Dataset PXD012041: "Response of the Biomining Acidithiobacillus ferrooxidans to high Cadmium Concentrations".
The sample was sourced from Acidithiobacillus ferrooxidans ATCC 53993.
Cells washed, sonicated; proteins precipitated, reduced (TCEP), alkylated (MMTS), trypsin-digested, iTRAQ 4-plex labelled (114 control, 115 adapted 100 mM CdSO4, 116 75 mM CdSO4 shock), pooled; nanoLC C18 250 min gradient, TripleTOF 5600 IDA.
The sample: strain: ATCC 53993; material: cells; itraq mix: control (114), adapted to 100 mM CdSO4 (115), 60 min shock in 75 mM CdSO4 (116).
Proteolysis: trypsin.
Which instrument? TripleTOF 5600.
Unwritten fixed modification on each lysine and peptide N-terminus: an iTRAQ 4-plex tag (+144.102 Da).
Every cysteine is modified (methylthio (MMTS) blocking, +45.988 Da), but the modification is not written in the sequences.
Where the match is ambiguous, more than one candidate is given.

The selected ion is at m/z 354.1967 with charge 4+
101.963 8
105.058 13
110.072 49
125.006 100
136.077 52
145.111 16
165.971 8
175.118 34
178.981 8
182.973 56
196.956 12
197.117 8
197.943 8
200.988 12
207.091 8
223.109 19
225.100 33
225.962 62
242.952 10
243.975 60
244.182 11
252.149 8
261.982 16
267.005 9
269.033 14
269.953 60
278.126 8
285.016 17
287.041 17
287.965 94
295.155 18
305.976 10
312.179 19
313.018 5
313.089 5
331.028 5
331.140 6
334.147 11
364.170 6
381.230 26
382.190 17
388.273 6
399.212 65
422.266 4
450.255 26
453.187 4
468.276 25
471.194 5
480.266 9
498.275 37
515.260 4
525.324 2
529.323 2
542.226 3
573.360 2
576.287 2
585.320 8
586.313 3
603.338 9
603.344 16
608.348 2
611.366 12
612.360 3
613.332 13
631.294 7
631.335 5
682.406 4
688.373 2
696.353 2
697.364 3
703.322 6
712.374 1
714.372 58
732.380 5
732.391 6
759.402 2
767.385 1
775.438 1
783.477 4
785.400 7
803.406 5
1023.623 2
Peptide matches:
#1 VHSYTAIVSHR	confident
Modifications: only the fixed ones
Formula: C60[13C]3H100N19[15N]O17
Calculated monoisotopic mass: 1412.7646 Da
Mass error: -4.9 ppm
Bonds covered: 10 of 10
Fragment ions: immonium H at 110.07; immonium Y at 136.08; whole tag at 145.11; y1 at 175.12; b1 at 244.18; y2-NH3 at 295.16; y2 at 312.18; b2 at 381.23; y3-NH3 at 382.19; y3 at 399.21; b3-H2O at 450.26; b3 at 468.28; y4-H2O at 480.27; y4 at 498.28; a4 at 603.34; y5 at 611.37; b4-H2O at 613.33; b4 at 631.34; y6 at 682.41; b5-H2O at 714.37; b5 at 732.38; b6-H2O at 785.40; b6 at 803.41